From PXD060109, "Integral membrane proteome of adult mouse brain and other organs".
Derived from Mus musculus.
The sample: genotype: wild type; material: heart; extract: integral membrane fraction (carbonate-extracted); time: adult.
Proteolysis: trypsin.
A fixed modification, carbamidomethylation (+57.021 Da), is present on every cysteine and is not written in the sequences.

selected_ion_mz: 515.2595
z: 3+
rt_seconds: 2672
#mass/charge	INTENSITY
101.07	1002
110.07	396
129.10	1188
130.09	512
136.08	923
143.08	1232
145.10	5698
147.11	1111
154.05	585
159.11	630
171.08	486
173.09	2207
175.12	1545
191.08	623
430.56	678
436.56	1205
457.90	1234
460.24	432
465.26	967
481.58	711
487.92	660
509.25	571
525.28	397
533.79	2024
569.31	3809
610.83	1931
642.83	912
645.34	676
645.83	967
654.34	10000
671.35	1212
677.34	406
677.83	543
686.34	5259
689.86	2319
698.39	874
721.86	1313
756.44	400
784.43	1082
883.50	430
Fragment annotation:
* 175.12 = y1
* 465.26 = y7^2
* 533.79 = y8^2
* 569.31 = y9^2
* 642.83 = y10^2
* 686.34 = y11^2
* 457.90 = y11^3
* 721.86 = y12^2
* 481.58 = y12^3
* 173.09 = b2
* 525.28 = y8-NH3^2
* 610.83 = y10-CH4SO^2
* 654.34 = y11-CH4SO^2
* 677.34 = y11-H2O^2
* 677.83 = y11-NH3^2
* 689.86 = y12-CH4SO^2
* 145.10 = a2
* 509.25 = p-H2O^3
* 110.07 = immonium H
Sequence: TASM(ox)AHNREELLR
Certainty: 99%
Chemical formula: C62H106N22O22S; Theoretical neutral mass: 1542.7573 Da; Error: -0.4 ppm; Bonds covered: 7 of 12; Protein match: Band 3 anion transport protein (Slc4a1, P04919); Protein positions: 310-322; Protein's organism: Mus musculus; Peptide ends: one end was not made by the enzyme